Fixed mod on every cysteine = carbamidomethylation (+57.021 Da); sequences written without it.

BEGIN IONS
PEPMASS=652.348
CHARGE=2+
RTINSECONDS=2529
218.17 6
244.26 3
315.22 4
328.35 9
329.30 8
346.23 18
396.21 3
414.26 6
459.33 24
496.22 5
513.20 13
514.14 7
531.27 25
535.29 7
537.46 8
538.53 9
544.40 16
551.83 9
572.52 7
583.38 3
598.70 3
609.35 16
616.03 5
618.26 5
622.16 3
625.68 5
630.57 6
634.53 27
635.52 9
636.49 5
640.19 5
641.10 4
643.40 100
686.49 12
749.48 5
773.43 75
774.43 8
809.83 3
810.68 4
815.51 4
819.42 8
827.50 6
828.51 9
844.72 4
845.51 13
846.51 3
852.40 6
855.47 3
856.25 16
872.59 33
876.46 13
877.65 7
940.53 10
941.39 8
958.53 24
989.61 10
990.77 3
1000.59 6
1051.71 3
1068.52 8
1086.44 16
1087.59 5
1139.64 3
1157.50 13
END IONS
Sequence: TDSQVSNIIQAK
Confidence: 0.99
Monoisotopic mass: 1302.6779 Da; Bonds covered: 10 of 11; Order not shown by the fragments: T1-D2
Assigned peaks: 218.17 is y2+; 346.23 is y3+; 414.26 is b4-H2O+; 459.33 is y4+; 513.20 is b5-H2O+; 531.27 is b5+; 544.40 is y10++; 572.52 is y5+; 618.26 is b6+; 643.40 is parent-H2O++; 686.49 is y6+; 773.43 is y7+; 774.43 is y7+ iso1; 827.50 is b8-H2O+; 845.51 is b8+; 846.51 is b8+ iso1; 855.47 is y8-NH3+; 872.59 is y8+; 940.53 is b9-H2O+; 958.53 is b9+; 1000.59 is y9+; 1068.52 is b10-H2O+; 1086.44 is b10+; 1139.64 is b11-H2O+; 1157.50 is b11+

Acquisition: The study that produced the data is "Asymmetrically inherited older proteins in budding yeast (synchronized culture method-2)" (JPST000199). The biological source of the sample is Saccharomyces cerevisiae. Sample details: run type: fraction series; material: daughter cells; time: one synchronized cell cycle from virgin G1 cells; fraction: 7. The proteins were cleaved with trypsin. For these measurements the instrument was LTQ Orbitrap. The fragment scans are low resolution (about ±0.5 m/z).